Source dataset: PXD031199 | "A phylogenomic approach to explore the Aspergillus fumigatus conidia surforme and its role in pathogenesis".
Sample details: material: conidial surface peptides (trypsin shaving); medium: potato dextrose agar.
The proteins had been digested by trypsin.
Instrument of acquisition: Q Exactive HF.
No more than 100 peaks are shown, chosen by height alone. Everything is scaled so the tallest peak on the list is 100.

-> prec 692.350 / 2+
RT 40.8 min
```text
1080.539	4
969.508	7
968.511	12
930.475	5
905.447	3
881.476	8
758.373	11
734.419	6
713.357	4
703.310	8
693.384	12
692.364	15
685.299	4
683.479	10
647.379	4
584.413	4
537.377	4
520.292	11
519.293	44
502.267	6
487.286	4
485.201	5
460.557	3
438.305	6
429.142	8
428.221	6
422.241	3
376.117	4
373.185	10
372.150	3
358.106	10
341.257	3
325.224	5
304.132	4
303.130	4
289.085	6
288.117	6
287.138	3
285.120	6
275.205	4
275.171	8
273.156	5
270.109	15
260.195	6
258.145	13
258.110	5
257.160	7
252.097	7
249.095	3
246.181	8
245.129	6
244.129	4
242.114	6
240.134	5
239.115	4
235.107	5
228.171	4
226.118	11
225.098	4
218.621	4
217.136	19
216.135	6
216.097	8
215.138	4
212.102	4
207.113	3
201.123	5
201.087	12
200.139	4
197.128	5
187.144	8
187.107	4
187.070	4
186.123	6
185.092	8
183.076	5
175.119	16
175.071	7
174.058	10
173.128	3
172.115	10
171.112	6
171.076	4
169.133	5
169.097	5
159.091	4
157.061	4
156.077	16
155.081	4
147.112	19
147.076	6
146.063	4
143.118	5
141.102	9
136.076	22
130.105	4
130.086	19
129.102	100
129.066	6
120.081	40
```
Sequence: [Acetyl]-ASSQSFSKPFQK (99%)
Elemental formula: C62H94N16O20
Calculated monoisotopic mass: 1382.6830 Da
Matched intensity: 44%
Cleavages seen: 10 of 11
Order taken from the database: A1-S2
Fragment assignments: 120.081 is immonium F; 129.102 is y1-H2O; 130.086 is y1-NH3; 130.105 is y1-H2O iso1; 147.112 is y1; 183.076 is b2-H2O; 201.087 is b2; 257.160 is y2-H2O; 258.145 is y2-NH3; 270.109 is b3-H2O; 275.171 is y2; 285.120 is int SSQ-H2O; 288.117 is b3; 303.130 is int SSQ; 373.185 is int PFQ; 422.241 is y3; 485.201 is b5-H2O; 502.267 is y4-NH3; 519.293 is y4; 520.292 is y4 iso1; 647.379 is y5; 734.419 is y6; 881.476 is y7; 968.511 is y8; 969.508 is y8 iso1